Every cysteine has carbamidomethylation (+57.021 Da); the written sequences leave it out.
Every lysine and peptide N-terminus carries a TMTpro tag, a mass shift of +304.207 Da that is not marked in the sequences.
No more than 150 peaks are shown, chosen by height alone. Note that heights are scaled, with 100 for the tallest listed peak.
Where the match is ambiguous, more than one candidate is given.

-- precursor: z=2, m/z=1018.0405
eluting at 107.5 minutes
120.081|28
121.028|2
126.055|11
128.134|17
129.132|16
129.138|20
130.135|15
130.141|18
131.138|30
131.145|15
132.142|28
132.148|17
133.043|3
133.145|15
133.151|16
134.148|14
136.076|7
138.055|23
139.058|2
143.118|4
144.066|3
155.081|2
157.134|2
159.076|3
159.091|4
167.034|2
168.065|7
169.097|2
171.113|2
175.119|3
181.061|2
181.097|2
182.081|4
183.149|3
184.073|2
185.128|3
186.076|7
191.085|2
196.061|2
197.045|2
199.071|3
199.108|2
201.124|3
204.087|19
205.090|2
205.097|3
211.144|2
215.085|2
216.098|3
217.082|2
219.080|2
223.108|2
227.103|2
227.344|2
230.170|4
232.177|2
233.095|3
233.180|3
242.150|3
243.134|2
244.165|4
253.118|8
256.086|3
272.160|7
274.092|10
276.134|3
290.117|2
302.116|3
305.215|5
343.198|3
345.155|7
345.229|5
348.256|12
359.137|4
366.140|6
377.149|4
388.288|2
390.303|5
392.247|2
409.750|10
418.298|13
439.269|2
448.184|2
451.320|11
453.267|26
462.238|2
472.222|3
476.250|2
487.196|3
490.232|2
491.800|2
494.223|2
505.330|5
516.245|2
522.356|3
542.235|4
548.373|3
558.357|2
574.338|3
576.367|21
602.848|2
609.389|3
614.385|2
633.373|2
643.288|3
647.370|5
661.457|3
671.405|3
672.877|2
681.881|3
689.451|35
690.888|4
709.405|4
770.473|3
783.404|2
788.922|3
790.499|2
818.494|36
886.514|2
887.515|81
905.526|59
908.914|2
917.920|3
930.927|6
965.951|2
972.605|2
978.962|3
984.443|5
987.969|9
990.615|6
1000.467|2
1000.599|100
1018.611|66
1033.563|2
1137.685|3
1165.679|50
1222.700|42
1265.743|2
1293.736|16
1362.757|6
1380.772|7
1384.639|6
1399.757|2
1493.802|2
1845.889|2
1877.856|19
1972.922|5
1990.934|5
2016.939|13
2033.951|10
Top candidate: ISAIESLFGASMTGIAY (99%)
Modified residues: only the fixed ones; Precursor error: -0.2 ppm; Explained intensity: 64%; Backbone bonds with an ion: 12 of 16; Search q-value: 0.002; Precursor neutral mass: 2034.066 Da; Order not shown by the fragments: L7-F8, M12-I15
Assigned peaks:
y1 +Y	182.081
y2 +A	253.118
b1 +I	418.298
b2 +S	505.330
b3 +A	576.367
b4 +I	689.451
b5 +E	818.494
b6 +S	905.526
b8 +LF	1165.679
b9 +G	1222.700
b10 +A	1293.736
b11 +S	1380.772
b3-H2O	558.357
b6-H2O	887.515
b7-H2O	1000.599
b11-H2O	1362.757
b12-H2O	1493.802
a1	390.303
a3	548.373
a4	661.457
a5	790.499
a8	1137.685
a10	1265.743
int(GI-CO)	143.118
int(AI-CO)	157.134
int(SA)	159.076
int(GI)	171.113
int(AI)	185.128
int(SM-CO)	191.085
int(ES-H2O)	199.071
int(SL)	201.124
int(FG)	205.097
int(MT-H2O)	215.085
int(GAS)	216.098
int(ES)	217.082
int(SM)	219.080
int(MT)	233.095
int(GIA)	242.150
int(IE)	243.134
int(SAI)	272.160
int(FGA)	276.134
int(ASM)	290.117
int(TGIA)	343.198
int(SMTG)	377.149
imm. F	120.081
imm. Y	136.076
intact tag	305.215
reporter ion	128.134
reporter ion	129.132
reporter ion	129.138
reporter ion	130.135
reporter ion	130.141
reporter ion	131.138
reporter ion	131.145
reporter ion	132.142
reporter ion	132.148
reporter ion	133.145
reporter ion	133.151
reporter ion	134.148

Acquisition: Species: Rattus norvegicus. The sample: material: hippocampus; time: aged (70 weeks old at start); tmt mix: ethanol gavage and water gavage rats; fraction: 20. Protease: trypsin. For these measurements the instrument was Q Exactive HF.